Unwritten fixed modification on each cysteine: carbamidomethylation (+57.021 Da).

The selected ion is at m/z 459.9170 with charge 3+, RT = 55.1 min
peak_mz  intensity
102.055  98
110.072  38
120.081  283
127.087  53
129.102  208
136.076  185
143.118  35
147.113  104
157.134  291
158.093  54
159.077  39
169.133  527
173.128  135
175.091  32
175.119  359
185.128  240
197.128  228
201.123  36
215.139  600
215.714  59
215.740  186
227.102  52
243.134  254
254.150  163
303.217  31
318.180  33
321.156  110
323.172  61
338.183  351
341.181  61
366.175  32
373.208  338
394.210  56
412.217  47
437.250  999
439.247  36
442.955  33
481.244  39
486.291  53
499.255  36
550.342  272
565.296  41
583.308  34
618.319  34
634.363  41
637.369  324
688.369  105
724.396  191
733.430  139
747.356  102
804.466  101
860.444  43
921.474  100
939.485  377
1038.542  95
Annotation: y3 = 437.25, a2 = 215.14, internal-PV-CO = 169.13, y9 = 939.49, y1 = 175.12, y2 = 338.18, y5 = 637.37, y4 = 550.34, b2 = 243.13, internal-PV = 197.13, y6 = 724.40, imm Y = 136.08, internal-PVG = 254.15, internal-SI-CO = 173.13, y2-NH3 = 321.16, y9-H2O = 921.47, imm E = 102.06, y10 = 1038.54, internal-PVGS = 341.18, y1-NH3 = 158.09, internal-EP = 227.10, internal-PVGSA = 412.22, b6-H2O = 565.30, internal-SA = 159.08, internal-SI = 201.12, b6 = 583.31
Putative IDs:
#1 LEPVGSASSIVYR - 99%
PTMs: none
Calculated mass: 1376.7300 Da
Intensity explained: 67%
Backbone bonds with an ion: 10 of 12
Protein match: Probable manganese-dependent inorganic pyrophosphatase (ppaC, O68579)
Position in protein: 114-126
Organism: Streptococcus mutans
Observed mass: 1376.729 Da

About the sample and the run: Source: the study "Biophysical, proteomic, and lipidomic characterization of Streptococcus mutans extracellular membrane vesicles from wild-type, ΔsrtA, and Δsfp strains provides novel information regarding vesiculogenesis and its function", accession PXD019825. The sample derives from Streptococcus mutans serotype C. Experimental condition: material: cytoplasmic membrane; medium: Terleckyj defined medium; genotype: sfp deletion. Proteins were subjected to digestion with trypsin. Recorded on Q Exactive HF.